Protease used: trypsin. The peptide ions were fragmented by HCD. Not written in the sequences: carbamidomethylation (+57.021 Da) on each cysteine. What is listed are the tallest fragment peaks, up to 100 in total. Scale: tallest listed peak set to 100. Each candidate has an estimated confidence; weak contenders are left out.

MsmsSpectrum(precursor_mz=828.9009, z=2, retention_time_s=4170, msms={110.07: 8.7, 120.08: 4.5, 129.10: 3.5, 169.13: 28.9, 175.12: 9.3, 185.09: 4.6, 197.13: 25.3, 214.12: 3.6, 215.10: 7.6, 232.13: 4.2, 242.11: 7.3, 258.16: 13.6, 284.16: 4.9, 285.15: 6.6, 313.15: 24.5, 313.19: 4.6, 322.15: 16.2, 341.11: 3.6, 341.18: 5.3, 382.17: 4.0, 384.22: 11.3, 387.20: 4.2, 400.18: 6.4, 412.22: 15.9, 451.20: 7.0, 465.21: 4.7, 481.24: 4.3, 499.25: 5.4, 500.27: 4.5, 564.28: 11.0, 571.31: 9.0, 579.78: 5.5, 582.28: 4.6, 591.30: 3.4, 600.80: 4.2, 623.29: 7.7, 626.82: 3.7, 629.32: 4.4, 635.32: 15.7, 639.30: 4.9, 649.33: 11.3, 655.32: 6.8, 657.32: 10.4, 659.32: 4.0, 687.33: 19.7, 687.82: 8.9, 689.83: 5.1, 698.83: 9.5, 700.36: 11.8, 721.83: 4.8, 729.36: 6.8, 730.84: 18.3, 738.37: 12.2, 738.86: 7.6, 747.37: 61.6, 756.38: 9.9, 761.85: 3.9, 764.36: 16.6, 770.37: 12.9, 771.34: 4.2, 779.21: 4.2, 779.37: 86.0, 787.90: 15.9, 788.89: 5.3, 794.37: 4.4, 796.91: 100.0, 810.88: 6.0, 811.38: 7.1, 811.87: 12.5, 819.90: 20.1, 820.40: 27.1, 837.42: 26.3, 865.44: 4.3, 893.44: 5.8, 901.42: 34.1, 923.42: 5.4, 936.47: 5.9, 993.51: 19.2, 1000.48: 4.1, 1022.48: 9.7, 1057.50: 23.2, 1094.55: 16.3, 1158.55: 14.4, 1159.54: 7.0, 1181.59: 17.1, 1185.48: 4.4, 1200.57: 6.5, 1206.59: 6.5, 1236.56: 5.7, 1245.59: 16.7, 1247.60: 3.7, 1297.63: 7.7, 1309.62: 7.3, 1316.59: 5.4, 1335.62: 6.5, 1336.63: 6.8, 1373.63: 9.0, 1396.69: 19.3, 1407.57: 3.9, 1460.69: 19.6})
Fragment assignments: 175.12 y1 +R | 322.15 y2 +M[Oxidation] | 451.20 y3 +E | 564.28 y4 +L | 635.32 y5 +A | 764.36 y6 +E | 901.42 y7 +H | 1000.48 y8 +V | 1057.50 y9 +G | 1158.55 y10 +T | 579.78 y10++ | 1245.59 y11 +S | 623.29 y11++ | 1373.63 y13 +GA | 687.33 y13++ | 1460.69 y14 +S | 730.84 y14++ | 779.37 y15++ +P | 197.13 b2 +VP | 284.16 b3 +S | 341.18 b4 +G | 412.22 b5 +A | 499.25 b6 +S | 657.32 b8 +TG | 756.38 b9 +V | 893.44 b10 +H | 1022.48 b11 +E | 1206.59 b13 +AL | 258.16 y2-CH4SO | 387.20 y3-CH4SO | 571.31 y5-CH4SO | 700.36 y6-CH4SO | 837.42 y7-CH4SO | 993.51 y9-CH4SO | 1094.55 y10-CH4SO | 591.30 y11-CH4SO++ | 655.32 y13-CH4SO++ | 721.83 y14-H2O++ | 747.37 y15-CH4SO++ | 770.37 y15-H2O++ | 481.24 b6-H2O | 582.28 b7-H2O | 639.30 b8-H2O | 738.37 b9-H2O | 659.32 b14-H2O++ | 169.13 a2 | 313.19 a4 | 384.22 a5 | 629.32 a8 | 796.91 precursor-CH4SO++ | 819.90 precursor-H2O++ | 820.40 precursor-NH3++ | 185.09 int. PS | 242.11 int. PSG | 313.15 int. PSGA | 400.18 int. PSGAS | 110.07 imm(H)
Assignment: VPSGASTGVHEALEM[Oxidation]R
Posterior probability: 0.99
PTMs: oxidation on M15; Calculated mass: 1655.7937 Da; Share of listed intensity explained: 76%; Cleavages seen: 15 of 15; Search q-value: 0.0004; Organism: Saccharomyces cerevisiae; Stretches of unproven order: none